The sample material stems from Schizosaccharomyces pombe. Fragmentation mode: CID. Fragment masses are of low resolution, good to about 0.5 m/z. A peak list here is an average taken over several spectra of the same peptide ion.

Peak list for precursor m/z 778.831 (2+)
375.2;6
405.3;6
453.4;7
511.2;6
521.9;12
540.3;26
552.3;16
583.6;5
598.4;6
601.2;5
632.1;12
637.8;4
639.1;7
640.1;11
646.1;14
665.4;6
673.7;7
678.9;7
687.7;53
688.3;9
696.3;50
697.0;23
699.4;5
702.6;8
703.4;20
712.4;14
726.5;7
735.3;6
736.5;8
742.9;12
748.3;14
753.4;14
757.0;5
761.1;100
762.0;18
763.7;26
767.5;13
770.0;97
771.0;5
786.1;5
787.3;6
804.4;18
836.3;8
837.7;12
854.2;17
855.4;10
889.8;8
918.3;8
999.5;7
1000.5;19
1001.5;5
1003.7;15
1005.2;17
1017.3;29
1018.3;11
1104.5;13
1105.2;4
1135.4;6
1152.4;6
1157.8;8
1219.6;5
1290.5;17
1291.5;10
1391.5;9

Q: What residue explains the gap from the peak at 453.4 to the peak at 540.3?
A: Measured gap 86.9 versus residue mass 87.0: a match to serine (S).

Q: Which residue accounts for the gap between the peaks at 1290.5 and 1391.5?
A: They sit 101.0 apart, and that matches threonine (T) (residue mass 101.0).

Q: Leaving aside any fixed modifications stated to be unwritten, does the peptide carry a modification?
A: None.

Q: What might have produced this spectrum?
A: FEQFSNTYSDATF
Probability correct: 99%

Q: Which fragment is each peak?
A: 770.0 = parent-H2O++ | 1017.3 = b8 | 540.3 = y5 | 703.4 = y6 | 1000.5 = b8-NH3 | 804.4 = y7 | 854.2 = b7 | 1290.5 = b11 | 552.3 = b4 | 753.4 = b6 | 1104.5 = b9 | 1018.3 = b8 iso1 | 1291.5 = b11 iso1 | 1391.5 = b12 | 918.3 = y8 | 836.3 = b7-H2O | 736.5 = b6-NH3 | 453.4 = y4 | 999.5 = b8-H2O | 735.3 = b6-H2O | 1152.4 = y10 | 405.3 = b3 | 1135.4 = y10-NH3 | 1001.5 = b8-NH3 iso1 | 1219.6 = b10

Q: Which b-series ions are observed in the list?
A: b3, b4, b6, b7, b8, b9, b10, b11 and b12.

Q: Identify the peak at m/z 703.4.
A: The ion y6 accounts for m/z 703.4: the last 6 residues (YSDATF), charge 1+.

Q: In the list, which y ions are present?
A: y4, y5, y6, y7, y8 and y10.